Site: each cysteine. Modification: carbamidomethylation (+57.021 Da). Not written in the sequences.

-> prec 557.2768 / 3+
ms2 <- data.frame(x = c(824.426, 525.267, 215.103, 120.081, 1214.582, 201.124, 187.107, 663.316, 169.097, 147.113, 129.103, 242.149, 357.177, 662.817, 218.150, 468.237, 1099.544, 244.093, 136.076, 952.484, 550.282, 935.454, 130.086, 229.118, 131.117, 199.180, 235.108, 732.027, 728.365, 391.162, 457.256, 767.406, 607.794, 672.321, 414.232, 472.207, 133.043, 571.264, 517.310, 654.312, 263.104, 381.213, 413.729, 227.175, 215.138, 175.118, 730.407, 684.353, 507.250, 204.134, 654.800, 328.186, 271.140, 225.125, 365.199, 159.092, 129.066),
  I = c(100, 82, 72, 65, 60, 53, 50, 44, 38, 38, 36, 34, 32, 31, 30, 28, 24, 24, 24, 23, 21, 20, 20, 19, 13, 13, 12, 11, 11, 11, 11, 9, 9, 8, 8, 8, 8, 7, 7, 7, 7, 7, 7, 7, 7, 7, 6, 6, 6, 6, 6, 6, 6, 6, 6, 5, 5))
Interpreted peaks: 147.113 = y1 +K; 218.150 = y2 +A; 381.213 = y3 +Y; 525.267 = y5 +GS; 767.406 = y6 +K[+114.0429]; 824.426 = y7 +G; 952.484 = y8 +Q; 1099.544 = y9 +F; 550.282 = y9++; 1214.582 = y10 +D; 607.794 = y10++; 728.365 = y12++ +LQ; 215.103 = b2 +VD; 328.186 = b3 +L; 129.103 = y1-H2O; 130.086 = y1-NH3; 201.124 = y2-NH3; 935.454 = y8-NH3; 662.817 = y11-H2O++; 663.316 = y11-NH3++; 187.107 = a2; 229.118 = int. DL; 235.108 = int. YA; 242.149 = int. LQ; 244.093 = int. QD; 263.104 = int. DF; 357.177 = int. DLQ; 391.162 = int. QDF; 472.207 = int. DLQD; 120.081 = immonium F; 136.076 = immonium Y
Call: VDLQDFQGK[+114.0429]GSYAK
Certainty: 99%
PTMs: a diglycine remnant of ubiquitin on K9; Molecular formula: C73H112N20O25; Mass error: -1.3 ppm; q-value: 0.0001; Measured neutral mass: 1668.809 Da

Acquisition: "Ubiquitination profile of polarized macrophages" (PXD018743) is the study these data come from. organism=Mus musculus. Experimental condition: material: macrophages; treatment: interleukin-4; extract: K-ε-GG ubiquitin remnant peptide enrichment. Digestion was done with trypsin. The spectra come from Q Exactive, and fragmentation was by HCD.